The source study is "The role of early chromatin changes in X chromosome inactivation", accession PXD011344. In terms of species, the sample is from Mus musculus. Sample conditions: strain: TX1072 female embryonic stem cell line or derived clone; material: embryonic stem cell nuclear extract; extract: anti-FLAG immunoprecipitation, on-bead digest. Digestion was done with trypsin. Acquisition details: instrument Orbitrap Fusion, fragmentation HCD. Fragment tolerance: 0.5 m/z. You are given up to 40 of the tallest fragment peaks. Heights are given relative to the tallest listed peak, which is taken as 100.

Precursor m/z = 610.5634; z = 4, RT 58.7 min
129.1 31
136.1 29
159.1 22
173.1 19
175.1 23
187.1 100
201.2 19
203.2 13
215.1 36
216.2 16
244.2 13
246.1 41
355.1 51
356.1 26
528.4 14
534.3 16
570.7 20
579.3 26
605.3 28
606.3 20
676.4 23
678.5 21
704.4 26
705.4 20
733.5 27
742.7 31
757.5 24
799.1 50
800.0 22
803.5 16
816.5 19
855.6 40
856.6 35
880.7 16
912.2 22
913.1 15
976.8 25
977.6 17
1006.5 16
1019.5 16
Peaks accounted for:
y1: 175.1
y2: 246.1
y12^2+: 676.4
y13^2+: 733.5
y14^2+: 799.1
y15^2+: 855.6
y15^3+: 570.7
y16^2+: 912.2
y17^2+: 976.8
y20^3+: 742.7
b2: 215.1
a2: 187.1
Rank 1: DVSSVELLMNNHQGIKAEIDAR
Confidence: highly likely
PTMs: none | Formula: C102H171N31O36S | Monoisotopic mass: 2438.2224 Da | Precursor error: +0.9 ppm | Share of listed intensity explained: 42% | Protein match: Spectrin beta chain, non-erythrocytic 1 (Sptbn1, Q62261) | Location: 1942-1963 | Species: Mus musculus | Stretches of unproven order: D1-V2, S3-V5, N11-D20